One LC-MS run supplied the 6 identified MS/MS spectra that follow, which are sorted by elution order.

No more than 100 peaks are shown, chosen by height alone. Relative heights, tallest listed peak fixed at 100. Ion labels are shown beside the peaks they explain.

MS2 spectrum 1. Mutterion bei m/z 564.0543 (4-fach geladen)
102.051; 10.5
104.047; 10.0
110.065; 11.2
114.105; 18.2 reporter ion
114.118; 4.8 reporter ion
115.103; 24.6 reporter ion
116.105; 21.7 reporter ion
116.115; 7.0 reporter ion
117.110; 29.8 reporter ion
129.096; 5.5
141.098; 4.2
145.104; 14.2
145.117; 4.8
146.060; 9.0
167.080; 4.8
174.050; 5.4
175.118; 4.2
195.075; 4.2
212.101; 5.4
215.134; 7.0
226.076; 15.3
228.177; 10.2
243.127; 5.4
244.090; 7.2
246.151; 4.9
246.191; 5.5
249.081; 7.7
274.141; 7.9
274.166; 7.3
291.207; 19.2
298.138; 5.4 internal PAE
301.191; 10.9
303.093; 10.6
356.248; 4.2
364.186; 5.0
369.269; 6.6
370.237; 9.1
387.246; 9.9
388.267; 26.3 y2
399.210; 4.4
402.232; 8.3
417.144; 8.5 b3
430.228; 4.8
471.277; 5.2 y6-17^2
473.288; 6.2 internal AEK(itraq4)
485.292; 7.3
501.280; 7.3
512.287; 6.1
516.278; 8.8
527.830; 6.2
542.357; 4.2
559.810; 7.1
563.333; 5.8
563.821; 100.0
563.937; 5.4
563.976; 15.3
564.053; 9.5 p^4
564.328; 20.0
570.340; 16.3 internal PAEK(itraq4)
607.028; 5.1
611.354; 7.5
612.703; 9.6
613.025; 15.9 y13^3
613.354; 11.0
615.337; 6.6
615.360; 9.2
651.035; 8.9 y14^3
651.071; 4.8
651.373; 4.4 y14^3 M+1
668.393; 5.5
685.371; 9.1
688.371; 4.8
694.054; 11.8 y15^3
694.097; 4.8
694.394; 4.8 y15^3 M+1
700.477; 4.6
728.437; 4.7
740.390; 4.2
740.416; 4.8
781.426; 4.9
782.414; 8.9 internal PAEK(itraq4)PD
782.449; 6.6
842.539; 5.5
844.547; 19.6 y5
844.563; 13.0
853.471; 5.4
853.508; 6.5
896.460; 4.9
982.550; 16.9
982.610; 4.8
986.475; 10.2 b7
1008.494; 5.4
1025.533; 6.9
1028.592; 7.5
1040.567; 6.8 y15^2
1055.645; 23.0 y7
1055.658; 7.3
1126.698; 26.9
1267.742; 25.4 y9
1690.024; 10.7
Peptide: (ac)-MENPAEK(itraq4)PDPNPSK(itraq4)PK(itraq4) (confidence 99%)
PTMs: acetylation on the N-terminus, an iTRAQ 4-plex tag on K7, an iTRAQ 4-plex tag on K14 and an iTRAQ 4-plex tag on K16
Chemical formula: C90[13C]9H161N24[15N]3O30S
Error: +2.0 ppm
Backbone bonds with an ion: 7 of 15
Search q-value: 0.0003
Protein: Outer membrane OMP85 family protein (C24_LOCUS21258, A0A5S9Y1Z2)
Protein's organism: Arabidopsis thaliana
Measured neutral mass: 2252.188 Da

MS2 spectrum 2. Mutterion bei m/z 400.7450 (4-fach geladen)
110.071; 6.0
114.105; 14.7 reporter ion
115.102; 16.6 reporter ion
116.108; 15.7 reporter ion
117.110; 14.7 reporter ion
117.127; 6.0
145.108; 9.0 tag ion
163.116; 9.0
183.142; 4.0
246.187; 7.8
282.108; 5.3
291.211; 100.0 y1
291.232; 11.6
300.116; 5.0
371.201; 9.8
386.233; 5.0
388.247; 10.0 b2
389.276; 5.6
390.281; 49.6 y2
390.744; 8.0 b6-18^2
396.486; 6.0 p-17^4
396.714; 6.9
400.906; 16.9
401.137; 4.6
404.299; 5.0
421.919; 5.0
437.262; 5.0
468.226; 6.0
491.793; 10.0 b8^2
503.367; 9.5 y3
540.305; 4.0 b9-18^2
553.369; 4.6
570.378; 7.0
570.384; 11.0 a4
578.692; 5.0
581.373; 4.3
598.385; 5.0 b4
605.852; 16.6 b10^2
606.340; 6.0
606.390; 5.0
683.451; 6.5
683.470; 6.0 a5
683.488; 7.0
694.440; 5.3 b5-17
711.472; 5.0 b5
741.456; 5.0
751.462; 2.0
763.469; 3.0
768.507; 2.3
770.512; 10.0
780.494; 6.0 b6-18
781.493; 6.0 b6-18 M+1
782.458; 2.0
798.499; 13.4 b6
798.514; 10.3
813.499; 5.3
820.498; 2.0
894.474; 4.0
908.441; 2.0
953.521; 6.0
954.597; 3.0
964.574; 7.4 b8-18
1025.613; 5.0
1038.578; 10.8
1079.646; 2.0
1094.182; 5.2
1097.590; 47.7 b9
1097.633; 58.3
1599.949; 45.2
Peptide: (itraq4)-SRPIISPSDLVK(itraq4) (confidence 99%)
PTMs: an iTRAQ 4-plex tag on the N-terminus and an iTRAQ 4-plex tag on K12
Chemical formula: C66[13C]6H126N18[15N]2O20
Error: -5.6 ppm
Backbone bonds with an ion: 8 of 11
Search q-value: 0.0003
Measured neutral mass: 1598.951 Da

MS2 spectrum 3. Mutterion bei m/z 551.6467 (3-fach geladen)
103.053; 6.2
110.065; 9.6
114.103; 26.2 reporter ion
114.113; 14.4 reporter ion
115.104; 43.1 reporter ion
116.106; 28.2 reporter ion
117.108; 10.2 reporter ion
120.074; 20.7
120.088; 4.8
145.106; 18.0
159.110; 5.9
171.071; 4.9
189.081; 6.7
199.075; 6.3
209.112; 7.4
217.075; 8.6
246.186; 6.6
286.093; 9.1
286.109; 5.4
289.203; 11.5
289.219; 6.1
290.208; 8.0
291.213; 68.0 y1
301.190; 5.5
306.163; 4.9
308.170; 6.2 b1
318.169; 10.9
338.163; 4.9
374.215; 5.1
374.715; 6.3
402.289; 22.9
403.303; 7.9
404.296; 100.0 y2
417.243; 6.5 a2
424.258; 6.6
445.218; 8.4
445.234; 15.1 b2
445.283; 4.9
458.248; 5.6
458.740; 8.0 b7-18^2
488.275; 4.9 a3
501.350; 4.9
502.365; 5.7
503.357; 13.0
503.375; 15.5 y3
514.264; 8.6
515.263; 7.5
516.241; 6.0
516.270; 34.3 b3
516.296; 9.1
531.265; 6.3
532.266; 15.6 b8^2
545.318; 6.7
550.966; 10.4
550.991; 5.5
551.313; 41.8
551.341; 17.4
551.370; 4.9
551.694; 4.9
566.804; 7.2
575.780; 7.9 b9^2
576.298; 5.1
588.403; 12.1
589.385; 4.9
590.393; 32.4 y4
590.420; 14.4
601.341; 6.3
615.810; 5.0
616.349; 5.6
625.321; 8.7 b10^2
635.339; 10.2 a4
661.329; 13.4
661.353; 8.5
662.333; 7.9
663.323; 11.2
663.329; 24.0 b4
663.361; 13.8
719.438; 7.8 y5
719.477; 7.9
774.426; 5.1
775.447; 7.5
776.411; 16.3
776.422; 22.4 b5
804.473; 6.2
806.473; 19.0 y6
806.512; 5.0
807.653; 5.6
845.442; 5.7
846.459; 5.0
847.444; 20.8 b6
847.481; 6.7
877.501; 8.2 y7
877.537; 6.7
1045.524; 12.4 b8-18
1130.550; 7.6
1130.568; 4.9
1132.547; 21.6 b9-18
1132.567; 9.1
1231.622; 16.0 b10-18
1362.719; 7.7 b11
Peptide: (itraq4)-YHAFLASESVIK(itraq4) (confidence 99%)
PTMs: an iTRAQ 4-plex tag on the N-terminus and an iTRAQ 4-plex tag on K12
Chemical formula: C72[13C]6H121N17[15N]2O20
Error: +0.3 ppm
Backbone bonds with an ion: 11 of 11
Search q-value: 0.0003
Measured neutral mass: 1651.918 Da

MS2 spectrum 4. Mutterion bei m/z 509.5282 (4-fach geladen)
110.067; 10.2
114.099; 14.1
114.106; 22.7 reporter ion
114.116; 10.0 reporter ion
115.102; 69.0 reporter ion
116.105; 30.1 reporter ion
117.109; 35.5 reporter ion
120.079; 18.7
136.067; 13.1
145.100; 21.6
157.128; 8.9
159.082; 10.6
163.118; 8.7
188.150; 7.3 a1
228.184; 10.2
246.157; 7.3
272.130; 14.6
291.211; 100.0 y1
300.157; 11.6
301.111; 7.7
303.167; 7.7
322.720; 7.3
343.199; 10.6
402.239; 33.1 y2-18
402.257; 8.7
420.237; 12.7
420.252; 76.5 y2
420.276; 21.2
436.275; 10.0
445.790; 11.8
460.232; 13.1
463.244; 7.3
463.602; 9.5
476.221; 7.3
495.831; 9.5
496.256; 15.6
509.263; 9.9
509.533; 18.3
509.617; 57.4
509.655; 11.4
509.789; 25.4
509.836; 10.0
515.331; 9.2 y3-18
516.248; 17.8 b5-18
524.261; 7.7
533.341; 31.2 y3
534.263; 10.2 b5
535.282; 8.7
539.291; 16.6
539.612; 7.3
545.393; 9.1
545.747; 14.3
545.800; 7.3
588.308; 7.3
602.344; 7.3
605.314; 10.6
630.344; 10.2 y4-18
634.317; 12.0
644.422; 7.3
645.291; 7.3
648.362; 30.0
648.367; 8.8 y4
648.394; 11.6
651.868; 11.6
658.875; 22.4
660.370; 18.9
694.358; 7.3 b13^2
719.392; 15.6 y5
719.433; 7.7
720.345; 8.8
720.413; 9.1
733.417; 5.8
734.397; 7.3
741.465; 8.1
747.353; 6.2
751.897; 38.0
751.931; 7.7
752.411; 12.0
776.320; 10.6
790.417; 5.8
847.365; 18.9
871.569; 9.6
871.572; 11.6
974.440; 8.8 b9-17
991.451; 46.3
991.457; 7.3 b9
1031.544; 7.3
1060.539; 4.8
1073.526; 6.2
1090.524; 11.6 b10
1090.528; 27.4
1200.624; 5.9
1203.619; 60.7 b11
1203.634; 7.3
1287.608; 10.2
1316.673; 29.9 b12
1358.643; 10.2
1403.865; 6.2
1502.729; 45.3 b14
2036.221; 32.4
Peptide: (itraq4)-ASSGSADRDVILADLEK(itraq4) (confidence 99%)
PTMs: an iTRAQ 4-plex tag on the N-terminus and an iTRAQ 4-plex tag on K17
Chemical formula: C80[13C]6H147N23[15N]2O31
Error: +0.0 ppm
Backbone bonds with an ion: 9 of 16
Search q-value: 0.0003
Protein: Remorin (DBP, O80837)
Protein's organism: Arabidopsis thaliana
Measured neutral mass: 2034.084 Da

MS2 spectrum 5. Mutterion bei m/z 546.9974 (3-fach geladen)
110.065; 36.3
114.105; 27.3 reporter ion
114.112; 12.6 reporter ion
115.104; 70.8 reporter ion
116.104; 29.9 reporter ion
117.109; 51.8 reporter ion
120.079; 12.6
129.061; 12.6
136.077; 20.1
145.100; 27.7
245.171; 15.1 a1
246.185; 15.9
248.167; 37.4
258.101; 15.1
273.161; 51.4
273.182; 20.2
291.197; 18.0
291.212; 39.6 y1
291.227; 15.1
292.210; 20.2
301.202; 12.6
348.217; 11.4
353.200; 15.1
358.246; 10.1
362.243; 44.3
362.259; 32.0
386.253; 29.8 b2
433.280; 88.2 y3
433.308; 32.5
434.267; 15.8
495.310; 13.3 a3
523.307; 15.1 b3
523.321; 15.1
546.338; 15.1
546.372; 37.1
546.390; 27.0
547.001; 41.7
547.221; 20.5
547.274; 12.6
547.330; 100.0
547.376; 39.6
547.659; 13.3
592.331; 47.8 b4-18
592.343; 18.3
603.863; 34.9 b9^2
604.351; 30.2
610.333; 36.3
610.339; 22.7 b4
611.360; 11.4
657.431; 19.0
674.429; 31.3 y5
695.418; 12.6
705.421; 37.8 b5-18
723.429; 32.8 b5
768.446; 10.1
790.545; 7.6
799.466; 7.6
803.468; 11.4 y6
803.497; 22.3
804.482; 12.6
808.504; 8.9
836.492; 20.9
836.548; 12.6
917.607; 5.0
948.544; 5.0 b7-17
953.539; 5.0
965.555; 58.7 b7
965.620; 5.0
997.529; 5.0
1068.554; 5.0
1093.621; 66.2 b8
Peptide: (itraq4)-QLHSLIEQLAAK(itraq4) (confidence 99%)
PTMs: an iTRAQ 4-plex tag on the N-terminus and an iTRAQ 4-plex tag on K12
Chemical formula: C68[13C]6H127N19[15N]2O20
Error: -0.3 ppm
Backbone bonds with an ion: 9 of 11
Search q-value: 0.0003
Measured neutral mass: 1637.970 Da

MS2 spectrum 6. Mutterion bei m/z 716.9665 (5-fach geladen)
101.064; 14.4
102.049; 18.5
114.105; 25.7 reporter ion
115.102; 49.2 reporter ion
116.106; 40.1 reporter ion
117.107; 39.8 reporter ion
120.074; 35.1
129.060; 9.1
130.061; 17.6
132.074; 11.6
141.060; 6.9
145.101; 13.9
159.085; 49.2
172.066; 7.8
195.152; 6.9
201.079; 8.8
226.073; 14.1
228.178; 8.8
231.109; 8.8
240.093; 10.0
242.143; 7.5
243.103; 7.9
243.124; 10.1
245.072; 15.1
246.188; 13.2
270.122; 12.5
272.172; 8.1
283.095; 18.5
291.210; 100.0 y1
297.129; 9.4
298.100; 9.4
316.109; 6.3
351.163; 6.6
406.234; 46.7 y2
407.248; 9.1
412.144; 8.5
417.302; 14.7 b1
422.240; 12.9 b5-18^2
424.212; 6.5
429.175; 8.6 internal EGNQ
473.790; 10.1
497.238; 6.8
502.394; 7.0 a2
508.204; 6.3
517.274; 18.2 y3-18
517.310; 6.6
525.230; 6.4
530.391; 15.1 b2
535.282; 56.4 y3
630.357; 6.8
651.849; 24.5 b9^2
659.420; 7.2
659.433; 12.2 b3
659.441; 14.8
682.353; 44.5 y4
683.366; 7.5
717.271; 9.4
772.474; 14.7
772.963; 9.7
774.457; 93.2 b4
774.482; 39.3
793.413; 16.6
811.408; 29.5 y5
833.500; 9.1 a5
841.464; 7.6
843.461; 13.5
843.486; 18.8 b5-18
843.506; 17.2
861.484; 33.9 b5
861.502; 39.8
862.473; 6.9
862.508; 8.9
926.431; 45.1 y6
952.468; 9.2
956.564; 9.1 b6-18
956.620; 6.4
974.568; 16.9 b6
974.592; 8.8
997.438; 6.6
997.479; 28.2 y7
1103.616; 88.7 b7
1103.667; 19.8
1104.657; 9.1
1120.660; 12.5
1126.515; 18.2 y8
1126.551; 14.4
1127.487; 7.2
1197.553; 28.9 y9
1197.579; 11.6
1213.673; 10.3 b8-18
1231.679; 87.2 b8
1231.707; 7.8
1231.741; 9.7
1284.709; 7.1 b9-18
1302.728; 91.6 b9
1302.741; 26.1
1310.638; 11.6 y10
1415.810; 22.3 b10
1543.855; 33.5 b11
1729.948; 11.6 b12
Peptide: (itraq4)-K(itraq4)IEDSIEQAIQWLEGNQLAEADEFEDK(itraq4) (confidence 99%)
PTMs: an iTRAQ 4-plex tag on the N-terminus, an iTRAQ 4-plex tag on K1 and an iTRAQ 4-plex tag on K27
Chemical formula: C149[13C]9H246N37[15N]3O54
Error: +0.4 ppm
Backbone bonds with an ion: 22 of 26
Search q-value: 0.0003
Measured neutral mass: 3579.796 Da

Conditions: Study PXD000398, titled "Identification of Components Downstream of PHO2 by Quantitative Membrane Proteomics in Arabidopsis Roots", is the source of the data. The sample material stems from Arabidopsis thaliana. Enzyme: trypsin. The instrument was TripleTOF 5600.